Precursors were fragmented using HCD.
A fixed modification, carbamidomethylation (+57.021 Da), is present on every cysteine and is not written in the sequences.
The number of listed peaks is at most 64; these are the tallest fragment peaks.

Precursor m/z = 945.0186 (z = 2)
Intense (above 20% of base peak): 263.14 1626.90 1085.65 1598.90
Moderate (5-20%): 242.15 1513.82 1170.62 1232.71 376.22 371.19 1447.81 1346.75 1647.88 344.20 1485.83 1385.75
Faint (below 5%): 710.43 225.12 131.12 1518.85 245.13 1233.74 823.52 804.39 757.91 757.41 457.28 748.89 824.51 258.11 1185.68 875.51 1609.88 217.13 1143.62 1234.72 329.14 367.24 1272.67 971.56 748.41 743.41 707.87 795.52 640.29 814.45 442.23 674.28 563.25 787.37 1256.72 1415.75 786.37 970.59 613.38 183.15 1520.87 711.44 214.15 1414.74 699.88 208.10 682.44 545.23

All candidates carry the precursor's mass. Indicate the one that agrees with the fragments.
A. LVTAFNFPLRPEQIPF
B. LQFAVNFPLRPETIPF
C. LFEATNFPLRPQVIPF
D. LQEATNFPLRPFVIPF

D.

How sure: secure, 99%
Fragment matches: a2 at 214.15, b2-NH3 at 225.12, b2 at 242.15, y2-H2O at 245.13, int QE at 258.11, y2 at 263.14, int QEA at 329.14, int PFV at 344.20, int PLR at 367.24, b3 at 371.19, y3 at 376.22, b4 at 442.23, b6-NH3 at 640.29, b12++ at 707.87, int PLRPFV at 710.43, b13-H2O++ at 748.41, b13-NH3++ at 748.89, b13++ at 757.41, b13++ isotope at 757.91, b7-H2O at 786.37, b7 at 804.39, y7 at 875.51, y8-NH3 at 971.56, y9 at 1085.65, b10 at 1170.62, y10 at 1232.71, y11 at 1346.75, b12 at 1414.74, b12 isotope at 1415.75, y12 at 1447.81, b13 at 1513.82, y13 at 1518.85, a14 at 1598.90, b14-NH3 at 1609.88, b14 at 1626.90, y14 at 1647.88